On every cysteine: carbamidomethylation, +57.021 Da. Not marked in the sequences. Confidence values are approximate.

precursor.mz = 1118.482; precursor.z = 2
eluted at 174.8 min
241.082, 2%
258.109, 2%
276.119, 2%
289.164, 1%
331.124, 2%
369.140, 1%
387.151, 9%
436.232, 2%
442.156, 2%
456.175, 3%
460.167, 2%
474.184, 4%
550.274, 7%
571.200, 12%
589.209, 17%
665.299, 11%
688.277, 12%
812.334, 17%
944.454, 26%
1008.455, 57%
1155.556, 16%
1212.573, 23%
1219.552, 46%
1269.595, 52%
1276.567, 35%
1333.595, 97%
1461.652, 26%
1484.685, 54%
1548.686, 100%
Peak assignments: 1548.69 y(14) | 1333.60 y(12) | 1008.46 y(8) | 1484.69 y(14)-CH4SO | 1269.60 y(12)-CH4SO | 1219.55 y(10) | 1276.57 y(11) | 944.45 y(8)-CH4SO | 1461.65 y(13) | 1212.57 y(11)-CH4SO | 589.21 b(5) | 812.33 y(6) | 1155.56 y(10)-CH4SO | 688.28 b(6) | 571.20 b(5)-H2O | 665.30 y(5) | 387.15 b(3) | 550.27 y(4) | 474.18 b(4) | 456.18 b(4)-H2O | 436.23 y(3) | 241.08 b(2)-H2O | 258.11 internal-EQ | 460.17 internal-EQSD | 331.12 internal-QSD | 369.14 b(3)-H2O | 289.16 y(2)
Putative peptide: [Acetyl]-SEQSDVSQGGPNPVM[Oxidation]DNFNR, high
Modifications: acetylation on the N-terminus and oxidation on M15; Chemical formula: C90H138N28O37S; Bonds covered: 14 of 19; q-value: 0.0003; From protein: Reticulon-like protein (LOC112279908, A9TWT4); Location: 2-21; Organism: Physcomitrium patens; Observed mass: 2234.949 Da

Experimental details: The sample originates from Physcomitrium patens. Protease: trypsin. Instrument of acquisition: LTQ Orbitrap Velos.